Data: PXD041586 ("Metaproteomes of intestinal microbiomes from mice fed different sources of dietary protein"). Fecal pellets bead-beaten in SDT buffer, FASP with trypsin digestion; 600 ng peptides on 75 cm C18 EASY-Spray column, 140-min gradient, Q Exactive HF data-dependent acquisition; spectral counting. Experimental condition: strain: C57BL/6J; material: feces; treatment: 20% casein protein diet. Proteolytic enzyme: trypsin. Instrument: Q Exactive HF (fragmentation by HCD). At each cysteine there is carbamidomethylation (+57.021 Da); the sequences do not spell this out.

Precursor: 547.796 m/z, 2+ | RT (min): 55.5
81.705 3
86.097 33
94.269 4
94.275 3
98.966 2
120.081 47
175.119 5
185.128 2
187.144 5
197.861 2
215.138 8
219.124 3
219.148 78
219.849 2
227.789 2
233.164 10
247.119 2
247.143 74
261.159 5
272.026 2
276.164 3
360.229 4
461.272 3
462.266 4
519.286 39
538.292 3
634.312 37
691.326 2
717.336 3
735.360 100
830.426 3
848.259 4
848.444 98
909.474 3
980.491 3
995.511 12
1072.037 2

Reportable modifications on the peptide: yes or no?
No, none to report.

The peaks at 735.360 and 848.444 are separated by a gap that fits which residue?
Between the peaks lies a gap of 113.084, matching leucine or isoleucine (L/I), for which the residue mass is 113.084.

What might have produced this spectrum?
VFITDGSVTR, near certain

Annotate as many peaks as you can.
175.119 -> y1+ | 276.164 -> y2+ | 462.266 -> y4+ | 519.286 -> y5+ | 634.312 -> y6+ | 735.360 -> y7+ | 848.444 -> y8+ | 995.511 -> y9+ | 247.143 -> b2+ | 360.229 -> b3+ | 461.272 -> b4+ | 830.426 -> y8-H2O+ | 219.148 -> a2+ | 187.144 -> IT-CO internal | 215.138 -> IT internal | 233.164 -> FI-CO internal | 261.159 -> FI internal | 86.097 -> immonium L/I | 120.081 -> immonium F

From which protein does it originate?
Scavenger receptor cysteine-rich domain-containing protein DMBT1 (Dmbt1, Q60997, Mus musculus), residues 1113 to 1122.

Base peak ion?
m/z 735.360 is due to y7+, that is, the last 7 residues (TDGSVTR), charge 1+.